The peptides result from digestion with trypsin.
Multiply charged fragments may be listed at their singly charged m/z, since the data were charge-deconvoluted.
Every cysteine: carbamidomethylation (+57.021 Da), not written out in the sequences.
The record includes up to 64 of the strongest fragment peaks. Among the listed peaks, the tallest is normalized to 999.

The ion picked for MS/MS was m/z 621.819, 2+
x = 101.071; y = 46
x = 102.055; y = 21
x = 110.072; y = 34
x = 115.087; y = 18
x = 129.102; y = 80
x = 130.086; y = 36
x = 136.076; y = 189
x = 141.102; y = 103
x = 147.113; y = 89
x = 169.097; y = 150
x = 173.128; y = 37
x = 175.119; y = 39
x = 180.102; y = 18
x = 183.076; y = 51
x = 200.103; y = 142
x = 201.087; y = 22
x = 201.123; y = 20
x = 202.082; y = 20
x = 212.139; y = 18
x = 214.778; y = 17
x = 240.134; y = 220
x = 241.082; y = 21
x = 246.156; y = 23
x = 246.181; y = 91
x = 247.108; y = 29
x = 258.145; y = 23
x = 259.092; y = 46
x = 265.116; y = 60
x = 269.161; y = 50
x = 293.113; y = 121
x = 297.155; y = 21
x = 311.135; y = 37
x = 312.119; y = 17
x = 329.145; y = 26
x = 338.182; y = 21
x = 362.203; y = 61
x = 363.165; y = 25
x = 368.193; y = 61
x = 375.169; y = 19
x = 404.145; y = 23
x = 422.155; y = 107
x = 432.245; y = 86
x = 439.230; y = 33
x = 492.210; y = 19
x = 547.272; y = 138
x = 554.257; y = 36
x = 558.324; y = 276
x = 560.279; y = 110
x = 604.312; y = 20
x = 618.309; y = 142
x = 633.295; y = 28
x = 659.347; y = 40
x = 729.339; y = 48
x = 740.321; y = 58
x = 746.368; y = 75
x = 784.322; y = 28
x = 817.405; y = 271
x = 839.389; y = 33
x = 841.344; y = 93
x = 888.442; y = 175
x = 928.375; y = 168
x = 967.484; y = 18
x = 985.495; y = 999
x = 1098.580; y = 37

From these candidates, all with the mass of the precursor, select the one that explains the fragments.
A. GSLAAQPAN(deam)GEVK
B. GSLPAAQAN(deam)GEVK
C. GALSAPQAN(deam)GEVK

B
Tally of matched b and y ions: 8 for A, 11 for B and 6 for C.

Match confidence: firm
Ion assignments:
m/z 985.495: y10+
m/z 817.405: y8+
m/z 240.134: b3-H2O+
m/z 888.442: y9+
m/z 169.097: int(PA)
m/z 618.309: y6+
m/z 200.103: int(AQ)
m/z 547.272: y5+
m/z 141.102: int(PA-CO)
m/z 246.181: y2+
m/z 147.113: y1+
m/z 432.245: y4+
m/z 129.102: y1-H2O+
m/z 746.368: y7+
m/z 368.193: int(PAAQ)
m/z 729.339: y7-NH3+
m/z 101.071: Q immonium
m/z 1098.580: y11+
m/z 173.128: int(SL-CO)
m/z 554.257: int(PAAQAN(deam))
m/z 130.086: y1-NH3+
m/z 439.230: int(PAAQA)
m/z 258.145: b3+
m/z 102.055: E immonium
m/z 201.123: int(SL)
m/z 967.484: y10-H2O+